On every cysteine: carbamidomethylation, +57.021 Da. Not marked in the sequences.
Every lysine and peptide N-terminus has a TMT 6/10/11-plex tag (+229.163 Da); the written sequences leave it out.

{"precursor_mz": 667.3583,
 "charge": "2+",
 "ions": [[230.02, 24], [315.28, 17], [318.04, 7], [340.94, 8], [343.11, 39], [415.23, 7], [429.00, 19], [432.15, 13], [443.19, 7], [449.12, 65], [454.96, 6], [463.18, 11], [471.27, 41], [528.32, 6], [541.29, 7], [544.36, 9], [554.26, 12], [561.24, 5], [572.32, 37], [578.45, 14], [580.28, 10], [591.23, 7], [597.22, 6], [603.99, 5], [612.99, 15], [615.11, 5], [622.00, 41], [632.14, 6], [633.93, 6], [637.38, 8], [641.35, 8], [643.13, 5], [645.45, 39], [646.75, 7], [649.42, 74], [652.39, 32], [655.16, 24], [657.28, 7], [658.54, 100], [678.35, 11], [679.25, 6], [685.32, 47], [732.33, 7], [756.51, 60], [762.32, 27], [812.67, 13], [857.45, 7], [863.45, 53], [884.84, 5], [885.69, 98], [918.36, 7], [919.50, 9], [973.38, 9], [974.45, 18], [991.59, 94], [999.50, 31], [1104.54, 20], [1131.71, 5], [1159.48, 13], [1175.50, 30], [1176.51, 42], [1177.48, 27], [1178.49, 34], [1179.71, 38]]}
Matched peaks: a1+ = 315.28 | y2-NH3+ = 318.04 | b1+ = 343.11 | y3-NH3+ or y7++ = 432.15 | a2+ = 443.19 | y3+ = 449.12 | b2+ = 471.27 | a3+ = 544.36 | b3-H2O+ = 554.26 | y4-NH3+ = 561.24 | b3+ = 572.32 | y5-NH3+ = 632.14 | y5+ = 649.42 | precursor-H2O++ = 658.54 | b4+ = 685.32 | b5+ = 756.51 | y6+ = 762.32 | a6+ = 857.45 | y7+ = 863.45 | b6+ = 885.69 | y8-H2O+ = 973.38 | y8-NH3+ = 974.45 | y8+ = 991.59 | b7+ = 999.50 | a8+ = 1131.71 | b8+ = 1159.48
Peptide candidates:
1) LQTLAENCR, probability 99%
Elemental formula: C52[13C]4H97N16[15N]O18S
Theoretical neutral mass: 1332.7023 Da
Protein: L-2-aminoadipate reductase (LYS2, P07702)
Position in protein: 547-555
Taxon: Saccharomyces cerevisiae
Precursor neutral mass: 1332.702 Da
Stretches of unproven order: none

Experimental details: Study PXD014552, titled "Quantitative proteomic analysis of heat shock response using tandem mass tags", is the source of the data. Sample organism: Saccharomyces cerevisiae. Yeast proteome changes during the heat shock response were quantified with TMT 2-plex labelling to assess the precision of peptide-level quantitation using multinotch MS3. Each labelled mix combines two conditions, was fractionated by basic-pH reversed-phase chromatography, and was analysed as a series of fractions; three such experiments were run. Recorded for this sample: run type: fraction series; method: TMT 2-plex, multinotch SPS-MS3, Orbitrap Fusion; fraction: fraction 18. Fragment masses are of low resolution, good to about 0.5 m/z.